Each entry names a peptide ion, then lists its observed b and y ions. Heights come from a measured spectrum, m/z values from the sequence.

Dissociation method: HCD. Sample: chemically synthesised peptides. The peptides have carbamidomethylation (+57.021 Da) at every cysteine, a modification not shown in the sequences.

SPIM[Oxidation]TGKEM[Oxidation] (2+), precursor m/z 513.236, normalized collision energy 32
166.053	0.44 y1
185.092	0.72 b2
295.096	0.06 y2
298.176	0.25 b3
364.651	0.03 y6^2+
421.193	0.15 y7^2+
423.191	0.12 y3
430.713	0.07 b8^2+
445.212	0.17 b4
469.720	0.80 y8^2+
480.212	0.37 y4
546.259	0.05 b5
581.260	0.77 y5
728.295	1.00 y6
731.376	0.04 b7
841.379	0.36 y7
860.418	0.08 b8

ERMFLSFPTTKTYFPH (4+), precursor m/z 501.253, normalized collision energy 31
156.077	0.50 y1
209.099	0.01 b3^2+
253.130	0.49 y2
282.634	0.01 b4^2+
286.151	0.08 b2
339.176	0.01 b5^2+
364.522	0.33 y9^3+
382.692	0.04 b6^2+
396.706	0.04 y6^2+
400.198	0.08 y3
413.545	0.02 y10^3+
417.191	0.12 b3
447.229	0.06 y7^2+
480.250	0.01 y12^3+
497.753	0.16 y8^2+
546.280	1.00 y9^2+
563.261	0.06 y4
564.260	0.49 b4
619.814	0.10 y10^2+
663.330	0.11 y11^2+
664.309	0.13 y5
677.344	0.17 b5
720.371	0.01 b12^2+
764.376	0.33 b6
792.404	0.05 y6
793.406	0.03 y13^2+
875.437	0.01 b14^2+
893.452	0.09 y7
911.444	0.07 b7
994.499	0.04 y8
1091.552	0.04 y9

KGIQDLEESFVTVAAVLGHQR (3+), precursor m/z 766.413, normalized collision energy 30
175.119	0.15 y1
303.178	0.11 y2
355.209	0.09 y6^2+
390.727	0.11 y7^2+
426.246	0.17 y8^2+
440.236	0.17 y3
475.780	0.08 y9^2+
497.258	0.93 y4
500.751	0.10 b9^2+
526.304	0.14 y10^2+
542.293	0.07 b5
574.285	0.11 b10^2+
575.838	0.09 y11^2+
610.342	0.71 y5
623.819	0.23 b11^2+
655.377	0.09 b6
674.343	0.41 b12^2+
709.410	0.51 y6
723.877	0.08 b13^2+
757.410	0.10 y14^2+
759.396	0.38 b14^2+
780.448	0.84 y7
784.420	0.10 b7
794.914	0.19 b15^2+
851.485	1.00 y8
878.473	0.07 y16^2+
913.463	0.18 b8
950.553	0.32 y9
1000.495	0.34 b9
1051.601	0.47 y10
1147.563	0.42 b10
1150.669	0.07 y11
1246.631	0.21 b11
1347.679	0.13 b12

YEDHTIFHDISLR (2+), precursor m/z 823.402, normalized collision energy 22
175.119	0.11 y1
288.203	0.03 y2
375.235	0.15 y3
488.319	0.47 y4
545.199	0.21 b4
603.346	0.17 y5
619.836	1.00 y10^2+
646.247	0.27 b5
677.349	0.74 y11^2+
740.405	0.34 y6
741.870	0.08 y12^2+
759.331	0.39 b6
887.473	0.70 y7
906.399	0.18 b7
1000.557	0.37 y8
1043.458	0.09 b8
1101.605	0.27 y9
1158.485	0.30 b9
1271.569	0.09 b10
1471.685	0.03 b12

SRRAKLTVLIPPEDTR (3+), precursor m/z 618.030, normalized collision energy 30
175.119	0.20 y1
276.167	1.00 y2
300.190	0.01 b5^2+
309.148	0.03 y5^2+
357.674	0.32 y6^2+
391.194	0.05 y3
407.256	0.04 b7^2+
456.791	0.12 b8^2+
513.333	0.55 b9^2+
569.875	0.82 b10^2+
714.342	0.79 y6
731.449	0.04 b13^2+
788.962	0.83 b14^2+
827.426	0.10 y7
940.510	0.08 y8
1025.658	0.03 b9
1138.742	0.09 b10

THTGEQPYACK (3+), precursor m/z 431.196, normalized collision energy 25
147.113	0.28 y1
239.114	0.22 b2
263.616	0.08 b5^2+
307.143	0.21 y2
319.652	0.81 y5^2+
378.181	0.64 y3
397.183	0.06 b4
526.226	0.50 b5
527.237	0.08 y9^2+
541.244	0.53 y4
638.297	1.00 y5
654.284	0.43 b6

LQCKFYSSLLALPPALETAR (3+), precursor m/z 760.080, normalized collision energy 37
175.119	0.21 y1
242.150	0.12 b2
347.204	0.05 y3
379.214	0.14 y7^2+
402.181	0.05 b3
427.740	0.19 y8^2+
507.739	0.05 b8^2+
589.330	0.07 y5
660.367	0.09 y6
757.420	0.32 y7
854.473	1.00 y8
967.557	0.11 y9
1038.594	0.10 y10
1127.555	0.06 b9